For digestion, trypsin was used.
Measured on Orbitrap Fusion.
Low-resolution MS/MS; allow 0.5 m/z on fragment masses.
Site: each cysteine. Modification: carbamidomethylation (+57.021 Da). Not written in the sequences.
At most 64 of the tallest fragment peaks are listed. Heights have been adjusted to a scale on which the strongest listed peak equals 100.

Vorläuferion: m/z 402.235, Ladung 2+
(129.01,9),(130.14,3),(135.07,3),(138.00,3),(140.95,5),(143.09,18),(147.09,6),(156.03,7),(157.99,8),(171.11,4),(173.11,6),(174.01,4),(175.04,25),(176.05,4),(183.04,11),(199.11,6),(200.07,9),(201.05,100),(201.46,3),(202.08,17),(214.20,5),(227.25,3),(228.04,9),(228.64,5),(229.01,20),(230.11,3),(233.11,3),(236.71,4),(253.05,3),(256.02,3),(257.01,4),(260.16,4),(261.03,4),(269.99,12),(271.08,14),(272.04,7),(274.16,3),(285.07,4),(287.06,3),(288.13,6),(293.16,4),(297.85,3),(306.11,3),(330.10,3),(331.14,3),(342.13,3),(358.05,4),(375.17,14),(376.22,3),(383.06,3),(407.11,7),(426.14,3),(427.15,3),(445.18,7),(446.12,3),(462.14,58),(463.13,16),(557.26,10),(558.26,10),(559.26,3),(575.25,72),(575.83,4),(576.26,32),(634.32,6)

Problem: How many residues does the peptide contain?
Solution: Its length is 7 residues.

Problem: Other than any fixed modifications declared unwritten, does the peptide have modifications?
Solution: No reportable modification.

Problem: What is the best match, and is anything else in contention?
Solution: DLLSSIR, probability 0.99

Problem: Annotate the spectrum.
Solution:
175.04,y1
288.13,y2
375.17,y3
462.14,y4
575.25,y5
229.01,b2
342.13,b3
157.99,y1-17
271.08,y2-17
445.18,y4-17
557.26,y5-18
558.26,y5-17
201.05,a2
376.22,y3 M+1
463.13,y4 M+1
559.26,y5-17 M+1

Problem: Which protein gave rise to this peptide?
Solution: Histidinol dehydrogenase (hisD, Q110G8), residues 83 to 89.